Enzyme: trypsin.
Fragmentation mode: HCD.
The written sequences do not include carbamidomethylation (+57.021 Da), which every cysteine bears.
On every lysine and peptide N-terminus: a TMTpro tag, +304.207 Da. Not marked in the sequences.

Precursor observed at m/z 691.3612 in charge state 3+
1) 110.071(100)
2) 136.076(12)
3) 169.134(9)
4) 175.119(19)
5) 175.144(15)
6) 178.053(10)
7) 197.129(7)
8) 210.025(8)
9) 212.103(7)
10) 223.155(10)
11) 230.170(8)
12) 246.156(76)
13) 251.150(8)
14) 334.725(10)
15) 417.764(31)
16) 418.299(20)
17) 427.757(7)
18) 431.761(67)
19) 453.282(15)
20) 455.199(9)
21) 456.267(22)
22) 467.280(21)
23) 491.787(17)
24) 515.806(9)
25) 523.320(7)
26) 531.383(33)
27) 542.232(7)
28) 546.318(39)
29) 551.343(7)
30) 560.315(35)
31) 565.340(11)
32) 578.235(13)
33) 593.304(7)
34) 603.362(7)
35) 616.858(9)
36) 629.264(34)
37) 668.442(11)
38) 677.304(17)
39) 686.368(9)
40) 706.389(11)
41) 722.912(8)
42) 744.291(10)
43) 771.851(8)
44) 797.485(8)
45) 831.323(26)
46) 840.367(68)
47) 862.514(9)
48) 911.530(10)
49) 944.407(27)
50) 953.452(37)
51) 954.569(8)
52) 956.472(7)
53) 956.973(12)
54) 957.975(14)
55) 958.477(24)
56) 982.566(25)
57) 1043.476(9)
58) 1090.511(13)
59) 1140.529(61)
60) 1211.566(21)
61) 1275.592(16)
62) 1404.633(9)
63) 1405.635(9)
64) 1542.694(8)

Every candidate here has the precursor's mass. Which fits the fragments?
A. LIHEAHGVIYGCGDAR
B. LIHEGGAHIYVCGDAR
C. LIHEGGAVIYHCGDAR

B, that is, LIHEGGAHIYVCGDAR.

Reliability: 99%
Fragment annotation:
175.119	y1
246.156	y2
578.235	y5
677.304	y6
840.367	y7
953.452	y8
1090.511	y9
1275.592	y12
1404.633	y13
418.299	b1
531.383	b2
668.442	b3
334.725	b3²⁺
797.485	b4
427.757	b5²⁺
911.530	b6
456.267	b6²⁺
982.566	b7
491.787	b7²⁺
560.315	b8²⁺
616.858	b9²⁺
954.569	a7
223.155	int. IH-CO
251.150	int. IH
110.071	immonium H
136.076	immonium Y
1405.635	y13 13C